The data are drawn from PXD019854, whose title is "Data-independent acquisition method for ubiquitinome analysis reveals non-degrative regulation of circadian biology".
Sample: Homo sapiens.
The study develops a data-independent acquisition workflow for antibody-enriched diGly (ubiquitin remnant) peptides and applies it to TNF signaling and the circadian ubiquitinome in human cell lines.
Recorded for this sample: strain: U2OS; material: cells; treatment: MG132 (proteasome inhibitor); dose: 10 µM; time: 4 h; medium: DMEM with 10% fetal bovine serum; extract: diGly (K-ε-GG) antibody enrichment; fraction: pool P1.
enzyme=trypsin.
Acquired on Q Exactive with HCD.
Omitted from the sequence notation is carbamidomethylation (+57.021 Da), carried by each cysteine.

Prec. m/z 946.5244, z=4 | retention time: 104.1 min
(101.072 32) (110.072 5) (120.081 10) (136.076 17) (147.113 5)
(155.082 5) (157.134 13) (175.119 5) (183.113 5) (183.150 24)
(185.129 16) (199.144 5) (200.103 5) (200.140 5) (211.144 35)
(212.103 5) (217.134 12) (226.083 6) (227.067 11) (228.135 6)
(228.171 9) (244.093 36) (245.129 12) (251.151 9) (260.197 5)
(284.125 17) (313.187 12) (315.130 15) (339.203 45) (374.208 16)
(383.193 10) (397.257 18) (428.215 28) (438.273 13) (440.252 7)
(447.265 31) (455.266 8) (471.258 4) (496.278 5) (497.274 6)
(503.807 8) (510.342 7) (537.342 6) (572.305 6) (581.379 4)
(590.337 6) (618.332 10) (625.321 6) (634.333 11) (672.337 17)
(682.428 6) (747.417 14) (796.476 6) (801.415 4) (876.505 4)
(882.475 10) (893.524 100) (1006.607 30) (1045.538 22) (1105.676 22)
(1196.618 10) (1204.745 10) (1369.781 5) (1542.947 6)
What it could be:
#1 LAQDPFPLYPGEVLEK(gg)DITPLQVVLPNTALHLK, confident, 99%
Modified residues: a diglycine remnant of ubiquitin on K16
Elemental formula: C176H280N42O50
Calculated monoisotopic mass: 3782.0658 Da
Mass error: +0.7 ppm
Organism: Homo sapiens
Precursor neutral mass: 3782.068 Da
Residues whose order the peaks leave open: L1-A2, P5-F6, P7-L8, P10-T19, P20-Q22
Labelled peaks:
(101.072 32)(imm(Q)) (110.072 5)(imm(H)) (120.081 10)(imm(F)) (136.076 17)(imm(Y)) (147.113 5)(y1)
(155.082 5)(int PG) (157.134 13)(a2) (175.119 5)(unassigned) (183.113 5)(unassigned) (183.150 24)(int PL-CO)
(185.129 16)(b2) (199.144 5)(int VV) (200.103 5)(int AQ) (200.140 5)(int QV-CO) (211.144 35)(int PL)
(212.103 5)(int PN) (217.134 12)(int PF-CO) (226.083 6)(unassigned) (227.067 11)(unassigned) (228.135 6)(int QV)
(228.171 9)(unassigned) (244.093 36)(int QD) (245.129 12)(int PF) (251.151 9)(int LH) (260.197 5)(y2)
(284.125 17)(int PGE) (313.187 12)(b3) (315.130 15)(int AQD) (339.203 45)(int PLQ) (374.208 16)(int PLY)
(383.193 10)(int PGEV) (397.257 18)(y3) (428.215 28)(b4) (438.273 13)(int PLQV) (440.252 7)(int TPLQ)
(447.265 31)(y8 2+) (455.266 8)(int PFPL) (471.258 4)(int K(gg)DI) (496.278 5)(int PGEVL) (497.274 6)(int PNTAL)
(503.807 8)(y9 2+) (510.342 7)(y4) (537.342 6)(int PLQVV) (572.305 6)(int K(gg)DIT) (581.379 4)(y5)
(590.337 6)(unassigned) (618.332 10)(int PFPLY) (625.321 6)(int PGEVLE) (634.333 11)(int PNTALH) (672.337 17)(b6)
(682.428 6)(y6) (747.417 14)(unassigned) (796.476 6)(y7) (801.415 4)(unassigned) (876.505 4)(unassigned)
(882.475 10)(b8) (893.524 100)(y8) (1006.607 30)(y9) (1045.538 22)(b9) (1105.676 22)(y10)
(1196.618 10)(unassigned) (1204.745 10)(y11) (1369.781 5)(y24 2+) (1542.947 6)(y14)